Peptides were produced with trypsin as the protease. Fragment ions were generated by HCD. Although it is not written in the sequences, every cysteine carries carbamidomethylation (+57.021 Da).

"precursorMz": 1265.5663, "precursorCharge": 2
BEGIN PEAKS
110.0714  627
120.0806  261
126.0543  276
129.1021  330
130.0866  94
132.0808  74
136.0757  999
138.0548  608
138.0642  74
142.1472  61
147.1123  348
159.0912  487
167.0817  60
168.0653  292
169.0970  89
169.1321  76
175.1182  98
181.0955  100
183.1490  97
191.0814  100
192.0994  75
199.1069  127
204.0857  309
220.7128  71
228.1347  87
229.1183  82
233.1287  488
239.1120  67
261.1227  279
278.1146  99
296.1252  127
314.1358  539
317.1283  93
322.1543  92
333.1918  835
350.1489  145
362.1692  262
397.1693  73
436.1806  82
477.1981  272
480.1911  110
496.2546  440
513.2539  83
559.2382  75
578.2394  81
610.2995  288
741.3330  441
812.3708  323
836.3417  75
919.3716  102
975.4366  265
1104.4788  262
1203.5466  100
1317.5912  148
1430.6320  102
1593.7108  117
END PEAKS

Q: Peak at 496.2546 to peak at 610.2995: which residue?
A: A difference of 114.0449 is observed; it matches asparagine (N), residue mass 114.0429.

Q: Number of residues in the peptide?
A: A total of 21 residues.

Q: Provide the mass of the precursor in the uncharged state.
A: 2529.118 Da [(m/z − 1.00728) × 2].

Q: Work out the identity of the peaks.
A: 147.1123 = y1 +K, 333.1918 = y2 +W, 496.2546 = y3 +Y, 610.2995 = y4 +N, 812.3708 = y12^2, 261.1227 = b2 +YP, 362.1692 = b3 +T, 477.1981 = b4 +D, 578.2394 = b5 +T, 836.3417 = b8 +GSN, 129.1021 = y1-H2O, 130.0866 = y1-NH3, 233.1287 = a2, 181.0955 = int. PT-H2O, 199.1069 = int. PT, 228.1347 = int. LN, 278.1146 = int. NY, 296.1252 = int. PTD-H2O, 314.1358 = int. PTD, 322.1543 = int. YW-CO, 350.1489 = int. YW, 436.1806 = int. SNAY, 559.2382 = int. PTDTGS, 136.0757 = imm. Y, 159.0912 = imm. W

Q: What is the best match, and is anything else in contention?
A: YPTDTGSNAYLNVDYVM[+15.9949]NYWK
ID confidence: 0.99